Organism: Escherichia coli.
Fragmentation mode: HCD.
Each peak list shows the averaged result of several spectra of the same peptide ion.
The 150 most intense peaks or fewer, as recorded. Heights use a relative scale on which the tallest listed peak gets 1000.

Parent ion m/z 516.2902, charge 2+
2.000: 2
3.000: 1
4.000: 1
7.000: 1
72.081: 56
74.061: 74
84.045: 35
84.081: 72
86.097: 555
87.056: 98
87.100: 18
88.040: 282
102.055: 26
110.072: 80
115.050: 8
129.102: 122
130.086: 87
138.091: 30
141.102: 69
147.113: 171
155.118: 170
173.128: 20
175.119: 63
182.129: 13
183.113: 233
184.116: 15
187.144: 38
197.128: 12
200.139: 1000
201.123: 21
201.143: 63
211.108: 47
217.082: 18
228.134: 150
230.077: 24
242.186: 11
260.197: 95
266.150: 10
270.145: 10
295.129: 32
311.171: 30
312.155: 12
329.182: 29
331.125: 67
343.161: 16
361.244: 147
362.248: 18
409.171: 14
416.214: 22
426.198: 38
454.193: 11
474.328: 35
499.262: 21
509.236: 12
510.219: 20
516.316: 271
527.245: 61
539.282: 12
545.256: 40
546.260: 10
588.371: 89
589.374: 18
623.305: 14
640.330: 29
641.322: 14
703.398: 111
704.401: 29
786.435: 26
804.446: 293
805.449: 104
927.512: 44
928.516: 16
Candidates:
1. NLTDNLTLK [0.99]
Modified residues: none
Molecular formula: C44H78N12O16
Explained intensity: 72%
Bonds covered: 7 of 8
Residues whose order the peaks leave open: N1-L2
Labelled peaks:
| m/z | ion |
|---|---|
| 74.061 | imm(T) |
| 84.081 | imm(K-NH3) |
| 86.097 | imm(L/I) |
| 87.056 | a(1) |
| 87.100 | imm(L/I) 13C |
| 88.040 | imm(D) |
| 129.102 | y(1)-H2O |
| 130.086 | y(1)-NH3 |
| 147.113 | y(1) |
| 200.139 | a(2) |
| 201.143 | a(2) 13C |
| 211.108 | b(2)-NH3 |
| 217.082 | int(TD) |
| 228.134 | b(2) |
| 230.077 | int(DN) |
| 242.186 | y(2)-H2O |
| 260.197 | y(2) |
| 311.171 | b(3)-H2O |
| 312.155 | b(3)-NH3 |
| 329.182 | b(3) |
| 331.125 | int(TDN) |
| 343.161 | int(DNL) |
| 361.244 | y(3) |
| 362.248 | y(3) 13C |
| 426.198 | b(4)-H2O |
| 474.328 | y(4) |
| 588.371 | y(5) |
| 589.374 | y(5) 13C |
| 703.398 | y(6) |
| 704.401 | y(6) 13C |
| 786.435 | y(7)-H2O |
| 804.446 | y(7) |
| 805.449 | y(7) 13C |